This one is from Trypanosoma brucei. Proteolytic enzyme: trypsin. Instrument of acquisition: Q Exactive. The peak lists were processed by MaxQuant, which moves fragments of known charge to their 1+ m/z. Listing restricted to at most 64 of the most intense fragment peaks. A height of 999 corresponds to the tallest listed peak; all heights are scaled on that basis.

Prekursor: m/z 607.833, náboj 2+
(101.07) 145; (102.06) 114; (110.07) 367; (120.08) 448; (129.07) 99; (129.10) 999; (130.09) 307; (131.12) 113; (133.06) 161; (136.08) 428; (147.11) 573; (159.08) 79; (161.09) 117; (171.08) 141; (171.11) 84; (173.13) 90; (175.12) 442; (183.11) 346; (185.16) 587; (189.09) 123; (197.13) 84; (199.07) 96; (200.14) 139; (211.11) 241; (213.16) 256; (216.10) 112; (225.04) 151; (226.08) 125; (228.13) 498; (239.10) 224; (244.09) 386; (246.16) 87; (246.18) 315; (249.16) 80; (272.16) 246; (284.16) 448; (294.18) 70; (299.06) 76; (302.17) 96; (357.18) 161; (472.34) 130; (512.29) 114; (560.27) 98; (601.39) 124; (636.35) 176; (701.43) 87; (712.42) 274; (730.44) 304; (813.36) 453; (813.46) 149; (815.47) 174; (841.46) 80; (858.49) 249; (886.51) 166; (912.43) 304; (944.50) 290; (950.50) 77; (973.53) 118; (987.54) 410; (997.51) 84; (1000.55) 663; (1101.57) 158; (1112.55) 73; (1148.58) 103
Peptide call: LNEQEELIVK 0.99
Modified residues: none | Theoretical neutral mass: 1213.6554 Da | Explained intensity: 36% | Protein: Intraflagellar transport protein-like protein (Tb07.28B13.700, Q57WF2) | Residues: 102-111 | Organism: Trypanosoma brucei | Neutral mass: 1213.651 Da
Peak identities: 147.11 -> y1, 246.18 -> y2, 472.34 -> y4, 601.39 -> y5, 730.44 -> y6, 858.49 -> y7, 987.54 -> y8, 1101.57 -> y9, 228.13 -> b2, 357.18 -> b3, 129.10 -> y1-H2O, 130.09 -> y1-NH3, 712.42 -> y6-H2O, 841.46 -> y7-NH3, 211.11 -> b2-NH3, 200.14 -> a2, 101.07 -> imm. Q, 102.06 -> imm. E